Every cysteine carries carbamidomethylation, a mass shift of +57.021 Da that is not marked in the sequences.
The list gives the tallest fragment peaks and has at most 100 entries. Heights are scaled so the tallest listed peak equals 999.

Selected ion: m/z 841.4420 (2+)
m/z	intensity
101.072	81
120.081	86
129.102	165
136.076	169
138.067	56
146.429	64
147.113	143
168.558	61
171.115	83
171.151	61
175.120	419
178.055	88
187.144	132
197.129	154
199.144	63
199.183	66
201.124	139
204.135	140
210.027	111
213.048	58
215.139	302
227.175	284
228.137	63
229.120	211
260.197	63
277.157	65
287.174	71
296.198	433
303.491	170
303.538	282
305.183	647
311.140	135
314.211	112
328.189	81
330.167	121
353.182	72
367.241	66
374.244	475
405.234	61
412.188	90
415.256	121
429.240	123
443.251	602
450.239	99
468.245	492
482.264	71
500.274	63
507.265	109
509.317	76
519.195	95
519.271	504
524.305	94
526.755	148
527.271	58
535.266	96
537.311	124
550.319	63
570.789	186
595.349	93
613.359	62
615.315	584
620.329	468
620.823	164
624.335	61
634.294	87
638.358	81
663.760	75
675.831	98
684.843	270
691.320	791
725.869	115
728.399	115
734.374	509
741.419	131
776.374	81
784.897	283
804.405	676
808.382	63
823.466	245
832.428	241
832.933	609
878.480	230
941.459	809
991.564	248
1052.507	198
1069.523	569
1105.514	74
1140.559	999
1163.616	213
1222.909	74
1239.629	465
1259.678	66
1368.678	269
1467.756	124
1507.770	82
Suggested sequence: LTVEVAQHLGDNMVR, probability 99%
Modified residues: none; Formula: C71H120N22O23S; Error: +4.6 ppm; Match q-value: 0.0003; Neutral mass: 1680.869 Da; Order not shown by the fragments: M13-V14
Peak annotations: 101.072 imm Q, 171.115 int(VA), 175.120 y1, 187.144 a2, 197.129 b2-H2O, 201.124 int(TV), 215.139 b2, 229.120 int(VE), 296.198 b3-H2O, 314.211 b3, 328.189 int(VEV), 330.167 int(TVE), 405.234 y3, 415.256 a4, 443.251 b4, 519.271 y4, 524.305 b5-H2O, 526.755 y9-NH3^2, 535.266 y9^2, 570.789 y10^2, 595.349 b6-H2O, 613.359 b6, 634.294 y5, 675.831 y12-H2O^2, 684.843 y12^2, 691.320 y6, 725.869 y13-NH3^2, 734.374 y13^2, 741.419 b7, 776.374 y14-NH3^2, 784.897 y14^2, 804.405 y7, 832.428 prec-H2O^2, 832.933 prec-NH3^2, 878.480 b8, 941.459 y8, 991.564 b9, 1052.507 y9-NH3, 1069.523 y9, 1140.559 y10, 1163.616 b11, 1239.629 y11, 1368.678 y12, 1467.756 y13, 1507.770 b14

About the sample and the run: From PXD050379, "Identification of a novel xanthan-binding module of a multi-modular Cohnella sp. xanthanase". Taxonomy: Cohnella sp. Proteins were cut into peptides with trypsin. Run on Q Exactive HF, fragmented with HCD.